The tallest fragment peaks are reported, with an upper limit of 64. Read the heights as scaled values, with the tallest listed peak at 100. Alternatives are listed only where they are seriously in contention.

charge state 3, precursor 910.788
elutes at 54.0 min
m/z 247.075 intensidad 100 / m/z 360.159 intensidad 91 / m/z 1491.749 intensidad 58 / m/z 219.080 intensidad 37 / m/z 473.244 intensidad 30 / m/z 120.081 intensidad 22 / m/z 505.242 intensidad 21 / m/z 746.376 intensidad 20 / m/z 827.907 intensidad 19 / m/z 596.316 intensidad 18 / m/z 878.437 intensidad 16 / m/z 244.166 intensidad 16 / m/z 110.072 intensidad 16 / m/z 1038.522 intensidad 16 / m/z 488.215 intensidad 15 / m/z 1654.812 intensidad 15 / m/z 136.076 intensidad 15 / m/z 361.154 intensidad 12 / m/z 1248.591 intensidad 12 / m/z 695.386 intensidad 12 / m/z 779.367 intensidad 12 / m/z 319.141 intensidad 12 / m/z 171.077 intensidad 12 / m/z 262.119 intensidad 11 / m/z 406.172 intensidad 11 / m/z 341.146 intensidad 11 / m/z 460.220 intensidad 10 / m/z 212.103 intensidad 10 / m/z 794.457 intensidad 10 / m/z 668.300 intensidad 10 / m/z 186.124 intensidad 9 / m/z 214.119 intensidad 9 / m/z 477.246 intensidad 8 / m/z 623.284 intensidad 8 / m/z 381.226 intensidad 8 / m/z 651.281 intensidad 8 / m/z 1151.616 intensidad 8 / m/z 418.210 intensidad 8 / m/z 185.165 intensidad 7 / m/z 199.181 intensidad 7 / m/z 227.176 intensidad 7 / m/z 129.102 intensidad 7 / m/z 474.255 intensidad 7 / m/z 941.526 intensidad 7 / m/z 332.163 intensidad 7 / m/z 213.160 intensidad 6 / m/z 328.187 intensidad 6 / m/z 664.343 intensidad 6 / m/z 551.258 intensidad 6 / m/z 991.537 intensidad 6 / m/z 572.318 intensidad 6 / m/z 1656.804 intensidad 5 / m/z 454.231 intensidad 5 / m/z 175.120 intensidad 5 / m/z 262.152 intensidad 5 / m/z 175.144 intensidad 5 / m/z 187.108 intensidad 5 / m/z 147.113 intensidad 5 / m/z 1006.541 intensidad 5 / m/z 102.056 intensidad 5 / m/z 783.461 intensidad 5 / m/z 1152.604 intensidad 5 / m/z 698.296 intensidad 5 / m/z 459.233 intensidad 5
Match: DMILVSGFNVYPNEIEDVVSQHPK (almost certain, 99%)
PTMs: none; Chemical formula: C122H188N30O39S; Share of listed intensity explained: 75%; Backbone bonds with an ion: 14 of 23; Precursor neutral mass: 2729.342 Da
Fragment matches:
102.056,immonium E
110.072,immonium H
120.081,immonium F
129.102,y1-H2O
136.076,immonium Y
147.113,y1
185.165,internal LV-CO
186.124,internal NV-CO
187.108,internal VS
199.181,internal IL-CO
212.103,internal PN
213.160,internal LV
214.119,internal NV
219.080,a2
227.176,internal IL
244.166,y2
247.075,b2
262.119,internal FN
319.141,internal GFN
332.163,a3
341.146,internal PNE
360.159,b3
381.226,y3
406.172,internal SGFN
418.210,internal GFNV
454.231,internal PNEI
473.244,b4
572.318,b5
596.316,y5
695.386,y6
698.296,internal PNEIED
746.376,y13++
794.457,y7
827.907,y14++
1038.522,y9
1151.616,y10
1491.749,y13
1654.812,y14

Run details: The peptides result from digestion with trypsin. The instrument used was Q Exactive.